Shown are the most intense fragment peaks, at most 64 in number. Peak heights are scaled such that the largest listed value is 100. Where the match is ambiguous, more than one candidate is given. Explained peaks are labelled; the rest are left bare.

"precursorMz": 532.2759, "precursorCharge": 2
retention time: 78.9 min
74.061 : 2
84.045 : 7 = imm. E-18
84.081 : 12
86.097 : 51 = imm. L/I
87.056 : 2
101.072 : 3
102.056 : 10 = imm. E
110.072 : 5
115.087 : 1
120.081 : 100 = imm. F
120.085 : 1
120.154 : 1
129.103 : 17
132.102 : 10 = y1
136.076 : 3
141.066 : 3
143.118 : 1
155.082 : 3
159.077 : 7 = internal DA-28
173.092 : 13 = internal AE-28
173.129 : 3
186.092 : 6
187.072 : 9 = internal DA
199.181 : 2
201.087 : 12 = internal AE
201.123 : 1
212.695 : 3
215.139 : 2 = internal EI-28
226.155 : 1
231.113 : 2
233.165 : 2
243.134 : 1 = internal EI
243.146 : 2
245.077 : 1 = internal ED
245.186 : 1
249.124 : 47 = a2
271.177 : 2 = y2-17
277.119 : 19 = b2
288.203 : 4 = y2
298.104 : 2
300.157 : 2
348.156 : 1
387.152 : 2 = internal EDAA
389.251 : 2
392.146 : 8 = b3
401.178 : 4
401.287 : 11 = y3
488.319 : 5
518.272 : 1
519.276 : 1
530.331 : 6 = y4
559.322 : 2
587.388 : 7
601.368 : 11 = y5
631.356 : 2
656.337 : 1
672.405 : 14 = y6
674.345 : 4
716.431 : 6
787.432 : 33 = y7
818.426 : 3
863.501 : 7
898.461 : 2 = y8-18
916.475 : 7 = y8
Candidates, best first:
1. FEDAAEIRL	99%
Precursor mass error: +2.5 ppm
Cleavages seen: 8 of 8
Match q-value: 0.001
From protein: Nucleolin (NCL, P19338)
Measured neutral mass: 1062.537 Da

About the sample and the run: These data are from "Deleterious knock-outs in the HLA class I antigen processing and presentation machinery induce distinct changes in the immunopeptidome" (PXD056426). Organism: Homo sapiens. Experimental condition: strain: HAP1; material: cultured cells; extract: HLA class I immunopeptides (W6/32 immunoprecipitation). No enzymatic digestion preceded the measurement of these peptides. Which instrument and fragmentation? Q Exactive HF and HCD.